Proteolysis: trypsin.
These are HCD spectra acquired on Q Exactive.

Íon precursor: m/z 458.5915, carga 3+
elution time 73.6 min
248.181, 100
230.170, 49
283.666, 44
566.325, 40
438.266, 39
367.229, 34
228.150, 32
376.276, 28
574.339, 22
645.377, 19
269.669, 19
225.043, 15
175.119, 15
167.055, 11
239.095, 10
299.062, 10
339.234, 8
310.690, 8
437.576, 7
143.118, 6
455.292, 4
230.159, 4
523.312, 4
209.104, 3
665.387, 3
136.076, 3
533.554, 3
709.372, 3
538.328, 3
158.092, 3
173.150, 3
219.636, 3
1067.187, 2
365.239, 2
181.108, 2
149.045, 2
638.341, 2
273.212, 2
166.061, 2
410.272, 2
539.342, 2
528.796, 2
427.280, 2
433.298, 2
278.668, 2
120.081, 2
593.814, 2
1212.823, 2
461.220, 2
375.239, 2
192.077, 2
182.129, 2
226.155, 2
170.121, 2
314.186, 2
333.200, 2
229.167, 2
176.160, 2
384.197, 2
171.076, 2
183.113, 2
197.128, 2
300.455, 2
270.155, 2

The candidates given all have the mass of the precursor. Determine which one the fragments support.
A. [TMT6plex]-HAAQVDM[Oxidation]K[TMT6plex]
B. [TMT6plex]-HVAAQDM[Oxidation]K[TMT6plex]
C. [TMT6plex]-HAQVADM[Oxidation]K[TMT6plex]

C
The b and y ions that match come to 6 for A, 4 for B and 11 for C.

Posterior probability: 0.99
Labelled peaks: 376.276 -> y1, 523.312 -> y2, 638.341 -> y3, 709.372 -> y4, 367.229 -> b1, 438.266 -> b2, 219.636 -> b2^2, 566.325 -> b3, 283.666 -> b3^2, 665.387 -> b4, 333.200 -> b4^2, 574.339 -> y3-CH4SO, 645.377 -> y4-CH4SO, 339.234 -> a1, 410.272 -> a2, 538.328 -> a3, 230.170 -> intact tag